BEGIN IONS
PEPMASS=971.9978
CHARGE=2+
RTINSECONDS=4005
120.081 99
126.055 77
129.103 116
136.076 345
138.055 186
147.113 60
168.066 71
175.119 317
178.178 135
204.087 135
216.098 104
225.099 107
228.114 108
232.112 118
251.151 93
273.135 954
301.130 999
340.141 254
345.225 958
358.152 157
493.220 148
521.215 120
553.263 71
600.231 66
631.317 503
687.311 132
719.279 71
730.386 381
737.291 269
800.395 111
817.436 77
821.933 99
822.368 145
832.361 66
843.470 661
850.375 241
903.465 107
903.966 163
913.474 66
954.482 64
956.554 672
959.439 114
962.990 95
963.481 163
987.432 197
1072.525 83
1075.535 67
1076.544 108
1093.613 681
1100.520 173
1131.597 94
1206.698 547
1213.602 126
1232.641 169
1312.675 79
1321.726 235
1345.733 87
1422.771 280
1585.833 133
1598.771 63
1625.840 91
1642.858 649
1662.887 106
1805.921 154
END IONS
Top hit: HYGYTDLHLLVGNDGLR
Reliability: 99%
Molecular formula: C87H131N25O26
Calculated monoisotopic mass: 1941.9697 Da
Error: +5.8 ppm
Bond coverage: 13 of 16
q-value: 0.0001
Neutral mass: 1941.981 Da
Order not fixed by the main ion series: G12-D14, G15-L16
Explained peaks: 301.13: b2, 345.23: y3, 273.14: a2, 1093.61: y10, 956.55: y9, 843.47: y8, 1642.86: y15, 1206.70: y11, 631.32: y6, 730.39: y7, 136.08: immonium Y, 175.12: y1, 1422.77: y13, 737.29: b6, 340.14: b3-18, 850.38: b7, 1321.73: y12, 987.43: b8, 1100.52: b9, 963.48: precursor-17^2, 903.97: y16^2 13C, 358.15: b3, 1805.92: y16, 493.22: a4, 1585.83: y14, 1213.60: b10, 521.22: b4, 959.44: a8, 903.47: y16^2, 821.93: y15^2, 962.99: precursor-18^2, 251.15: LH internal, 1625.84: y15-17, 1072.53: a9, 1312.68: b11, 719.28: b6-18, 832.36: b7-18, 1598.77: b14

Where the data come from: Proteolysis: trypsin. The measurements used Orbitrap Fusion Lumos as the mass spectrometer and HCD for fragmentation.